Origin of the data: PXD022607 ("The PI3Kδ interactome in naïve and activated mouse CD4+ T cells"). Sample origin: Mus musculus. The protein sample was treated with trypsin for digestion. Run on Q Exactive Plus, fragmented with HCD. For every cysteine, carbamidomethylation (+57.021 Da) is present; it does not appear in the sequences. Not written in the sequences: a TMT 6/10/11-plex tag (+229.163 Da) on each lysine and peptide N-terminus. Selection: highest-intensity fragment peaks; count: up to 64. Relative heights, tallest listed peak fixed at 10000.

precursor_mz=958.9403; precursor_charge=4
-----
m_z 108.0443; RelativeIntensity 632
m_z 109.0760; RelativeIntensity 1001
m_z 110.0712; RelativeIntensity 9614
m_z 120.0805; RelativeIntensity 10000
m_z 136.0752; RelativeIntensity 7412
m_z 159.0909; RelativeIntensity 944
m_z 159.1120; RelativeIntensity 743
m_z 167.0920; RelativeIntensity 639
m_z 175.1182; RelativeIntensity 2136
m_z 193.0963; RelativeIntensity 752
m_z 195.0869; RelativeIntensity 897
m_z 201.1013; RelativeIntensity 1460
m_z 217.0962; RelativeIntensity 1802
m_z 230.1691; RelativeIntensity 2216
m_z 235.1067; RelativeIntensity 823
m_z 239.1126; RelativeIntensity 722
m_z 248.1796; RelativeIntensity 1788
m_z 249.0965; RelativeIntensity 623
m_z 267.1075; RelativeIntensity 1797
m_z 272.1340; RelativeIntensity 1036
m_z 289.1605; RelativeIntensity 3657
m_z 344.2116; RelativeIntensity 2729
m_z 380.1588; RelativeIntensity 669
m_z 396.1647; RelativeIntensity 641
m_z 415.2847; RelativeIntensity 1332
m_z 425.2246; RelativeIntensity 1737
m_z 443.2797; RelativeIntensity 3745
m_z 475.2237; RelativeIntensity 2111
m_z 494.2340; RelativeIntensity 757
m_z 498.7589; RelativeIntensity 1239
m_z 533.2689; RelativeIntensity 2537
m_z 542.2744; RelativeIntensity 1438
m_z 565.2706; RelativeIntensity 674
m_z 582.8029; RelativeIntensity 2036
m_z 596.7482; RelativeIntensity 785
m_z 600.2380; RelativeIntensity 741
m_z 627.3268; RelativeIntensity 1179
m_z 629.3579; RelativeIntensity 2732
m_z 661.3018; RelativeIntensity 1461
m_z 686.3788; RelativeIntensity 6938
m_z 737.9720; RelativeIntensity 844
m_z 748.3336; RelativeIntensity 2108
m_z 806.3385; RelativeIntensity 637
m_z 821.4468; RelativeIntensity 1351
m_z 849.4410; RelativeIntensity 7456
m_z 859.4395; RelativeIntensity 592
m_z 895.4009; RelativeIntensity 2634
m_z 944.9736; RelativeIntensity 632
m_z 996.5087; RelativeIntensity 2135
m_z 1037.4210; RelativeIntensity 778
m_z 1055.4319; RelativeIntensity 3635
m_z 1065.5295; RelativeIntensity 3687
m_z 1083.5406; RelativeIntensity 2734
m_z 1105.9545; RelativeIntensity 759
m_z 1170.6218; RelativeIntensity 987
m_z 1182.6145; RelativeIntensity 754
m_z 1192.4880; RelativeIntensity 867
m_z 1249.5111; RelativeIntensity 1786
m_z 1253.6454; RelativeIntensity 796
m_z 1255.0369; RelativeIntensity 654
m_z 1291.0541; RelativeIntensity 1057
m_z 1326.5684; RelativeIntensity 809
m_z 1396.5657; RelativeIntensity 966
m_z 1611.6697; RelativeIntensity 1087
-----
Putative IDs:
  NVWGYFSVAAAGGLHEFADSQFGHCFSWGENR (confidence 99%)
PTMs: only the fixed ones; Chemical formula: C172[13C]4H239N46[15N]O49S; Calculated mass: 3831.7480 Da; Cleavages seen: 23 of 31; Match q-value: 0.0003
Annotation:
immonium F: 120.0805
immonium H: 110.0712
b5: 849.4410
immonium Y: 136.0752
b4: 686.3788
b2: 443.2797
b7-H2O: 1065.5295
y2: 289.1605
y8: 1055.4319
b7: 1083.5406
b3: 629.3579
b1: 344.2116
y7: 895.4009
cleaved tag: 230.1691
y1: 175.1182
b6: 996.5087
y4: 475.2237
y6: 748.3336
FS-H2O internal: 217.0962
HE internal: 267.1075
y10: 1249.5111
y5: 661.3018
a5: 821.4468
a2: 415.2847
y13: 1611.6697
y2-NH3: 272.1340
immonium W: 159.0909
GH internal: 195.0869
y9: 1192.4880
FS internal: 235.1067
b9: 1253.6454
y9 2+: 596.7482
y17 2+: 1037.4210
y18 2+: 1105.9545
b8: 1182.6145
HE-CO internal: 239.1126
y22 2+: 1255.0369
GH-CO internal: 167.0920
y13 2+: 806.3385
b16 2+: 944.9736
HE-H2O internal: 249.0965